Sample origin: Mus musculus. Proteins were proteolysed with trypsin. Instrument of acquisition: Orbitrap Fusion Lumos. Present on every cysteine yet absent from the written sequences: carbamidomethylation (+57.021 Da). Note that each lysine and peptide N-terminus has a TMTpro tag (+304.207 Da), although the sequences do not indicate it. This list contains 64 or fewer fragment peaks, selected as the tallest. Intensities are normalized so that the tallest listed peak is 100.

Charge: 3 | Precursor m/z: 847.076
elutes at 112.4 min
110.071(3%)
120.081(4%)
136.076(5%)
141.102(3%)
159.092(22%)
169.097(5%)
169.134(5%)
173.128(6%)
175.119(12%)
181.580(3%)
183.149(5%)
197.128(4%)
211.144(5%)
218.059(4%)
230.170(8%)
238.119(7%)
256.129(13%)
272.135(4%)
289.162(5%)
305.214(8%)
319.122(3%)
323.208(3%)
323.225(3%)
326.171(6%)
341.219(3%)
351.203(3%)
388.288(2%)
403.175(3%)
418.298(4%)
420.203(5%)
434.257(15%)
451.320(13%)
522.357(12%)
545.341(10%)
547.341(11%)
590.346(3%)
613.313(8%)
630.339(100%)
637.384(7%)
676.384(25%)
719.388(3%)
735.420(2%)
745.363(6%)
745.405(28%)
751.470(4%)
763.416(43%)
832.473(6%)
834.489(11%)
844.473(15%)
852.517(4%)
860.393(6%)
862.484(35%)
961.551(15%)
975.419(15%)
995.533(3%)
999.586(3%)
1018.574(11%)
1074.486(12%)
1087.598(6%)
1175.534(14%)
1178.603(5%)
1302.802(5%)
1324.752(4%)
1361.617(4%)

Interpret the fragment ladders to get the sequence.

The precursor's neutral mass is 2538.206 Da, given m/z 847.076 and charge 3+.

y ions read from the C-terminal end; the starting point is water plus a proton (19.018):
y1 175.119: +156.101 = R
y2 289.162: +114.043 = N
y3 420.203: +131.041 = M
y5 630.339: +210.136 = tentatively L/I + P, order unknown
y6 745.363: +115.024 = D
y7 860.393: +115.030 = D
y8 975.419: +115.026 = D
y9 1074.486: +99.067 = V
y10 1175.534: +101.048 = T
y11 1361.617: +186.083 = W
Whole peptide (MH+) minus the last y ion: 1177.60 = an unassigned stretch

The b series is read from the N-terminus and starts from a proton (1.007):
b1 434.257: +433.250 = E with the terminal +304.21
b2 547.341: +113.084 = L/I
b3 676.384: +129.043 = E
b4 763.416: +87.032 = S
b5 862.484: +99.068 = V
b6 961.551: +99.067 = V
b7 1018.574: +57.023 = G
b8 1178.603: +160.029 = C(+57.02)

Putting the steps together: ELESVVGCWTVDDD[gap 210.136]MNR. This is not a full sequence. Each L may be isoleucine.

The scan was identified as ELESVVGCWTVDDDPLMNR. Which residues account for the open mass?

210.136 = PL (calculated 210.137)
Whole peptide: calculated 2538.206 Da, measured 2538.206.

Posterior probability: 0.99
Matched peaks: y5 630.34, b4 763.42, b5 862.48, b4-H2O 745.41, b3 676.38, immonium W 159.09, b5-H2O 844.47, b6 961.55, y8 975.42, b1 434.26, y10 1175.53, y9 1074.49, y1 175.12, b2 547.34, a5 834.49, b7 1018.57, y5-NH3 613.31, whole tag 305.21, internal-DPL 326.17, y6 745.36, y7 860.39, y2 289.16, internal-PL-CO 183.15, internal-PL 211.14, y3 420.20, b8 1178.60, y2-NH3 272.14, internal-GC 218.06, y11 1361.62, y3-NH3 403.18, a4 735.42